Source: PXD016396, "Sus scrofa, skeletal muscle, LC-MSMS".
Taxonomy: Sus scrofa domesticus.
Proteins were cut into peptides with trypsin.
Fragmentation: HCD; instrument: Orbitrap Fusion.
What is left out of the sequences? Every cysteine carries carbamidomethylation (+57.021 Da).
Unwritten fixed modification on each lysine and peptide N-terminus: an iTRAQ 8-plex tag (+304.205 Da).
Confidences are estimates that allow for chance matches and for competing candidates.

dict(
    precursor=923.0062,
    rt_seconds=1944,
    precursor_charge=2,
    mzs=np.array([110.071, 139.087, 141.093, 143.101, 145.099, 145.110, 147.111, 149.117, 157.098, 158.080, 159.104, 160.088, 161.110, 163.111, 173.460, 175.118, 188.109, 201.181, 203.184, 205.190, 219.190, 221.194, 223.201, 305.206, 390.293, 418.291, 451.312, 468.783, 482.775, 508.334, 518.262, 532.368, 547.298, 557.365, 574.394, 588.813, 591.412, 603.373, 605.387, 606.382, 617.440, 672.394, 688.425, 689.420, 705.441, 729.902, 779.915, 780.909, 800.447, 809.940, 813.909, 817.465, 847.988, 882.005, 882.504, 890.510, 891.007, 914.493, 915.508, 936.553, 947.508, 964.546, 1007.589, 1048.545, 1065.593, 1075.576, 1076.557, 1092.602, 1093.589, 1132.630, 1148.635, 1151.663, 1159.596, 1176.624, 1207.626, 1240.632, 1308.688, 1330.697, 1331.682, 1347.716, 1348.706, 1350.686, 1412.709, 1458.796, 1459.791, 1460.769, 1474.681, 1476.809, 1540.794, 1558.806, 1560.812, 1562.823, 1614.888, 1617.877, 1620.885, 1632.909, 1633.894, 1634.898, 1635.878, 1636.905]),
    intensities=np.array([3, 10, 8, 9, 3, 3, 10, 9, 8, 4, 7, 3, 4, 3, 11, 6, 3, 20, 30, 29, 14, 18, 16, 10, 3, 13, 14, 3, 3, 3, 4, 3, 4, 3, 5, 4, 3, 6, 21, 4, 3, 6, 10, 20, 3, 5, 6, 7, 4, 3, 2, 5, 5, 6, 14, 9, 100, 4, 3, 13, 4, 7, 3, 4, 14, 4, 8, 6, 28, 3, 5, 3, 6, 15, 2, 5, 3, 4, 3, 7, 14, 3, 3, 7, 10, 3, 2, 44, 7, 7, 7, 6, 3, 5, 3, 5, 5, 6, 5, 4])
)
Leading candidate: IRDQFEM[Oxidation]PGK
Match confidence: 0.99
Other possibilities: none close
Formula: C67[13C]14H133N21[15N]2O23S
Error: -5.3 ppm
Share of listed intensity explained: 38%
Bond coverage: 8 of 9
Measured neutral mass: 1843.998 Da
Marked peaks: 891.007 is precursor-CH4SO^2, 1093.589 is b6, 605.387 is y3, 689.420 is b3, 1176.624 is b7-CH4SO, 451.312 is y1, 1065.593 is a6, 418.291 is b1, 936.553 is a5, 688.425 is y4-CH4SO, 1076.557 is b6-NH3, 964.546 is b5, 672.394 is b3-NH3, 817.465 is y5-CH4SO, 1240.632 is b7, 574.394 is b2, 547.298 is b6^2, 1330.697 is b9-CH4SO, 914.493 is precursor-NH3^2, 1075.576 is b6-H2O, 947.508 is b5-NH3, 800.447 is b4-NH3, 482.775 is b5^2, 390.293 is a1, 557.365 is b2-NH3, 508.334 is y2, 1207.626 is y8-CH4SO